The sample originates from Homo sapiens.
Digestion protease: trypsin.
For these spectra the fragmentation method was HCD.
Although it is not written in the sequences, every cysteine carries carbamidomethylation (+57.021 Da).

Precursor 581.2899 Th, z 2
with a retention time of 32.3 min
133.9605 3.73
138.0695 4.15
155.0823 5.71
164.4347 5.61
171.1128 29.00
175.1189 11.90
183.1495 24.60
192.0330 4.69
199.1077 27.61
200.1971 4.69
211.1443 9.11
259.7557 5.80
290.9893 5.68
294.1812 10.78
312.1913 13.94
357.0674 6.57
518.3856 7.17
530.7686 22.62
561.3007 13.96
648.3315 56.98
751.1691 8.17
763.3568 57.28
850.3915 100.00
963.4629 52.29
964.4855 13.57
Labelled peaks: 175.1189 -> y1 +R, 561.3007 -> y5, 648.3315 -> y6 +S, 763.3568 -> y7 +D, 850.3915 -> y8 +S, 530.7686 -> y10++ +PL, 199.1077 -> b2 +TP, 312.1913 -> b3 +L, 294.1812 -> b3-H2O, 171.1128 -> a2, 183.1495 -> internal PL-CO, 211.1443 -> internal PL
Possible sequences:
#1 TPLSDSGVTQ[Deamidated]R	0.99
Mods: deamidation on Q10
Chemical formula: C47H80N14O20
Monoisotopic mass: 1160.5673 Da
Intensity explained: 75%
Cleavages seen: 7 of 10
Taxon: Homo sapiens
Precursor neutral mass: 1160.565 Da
Residues whose order the peaks leave open: G7-Q10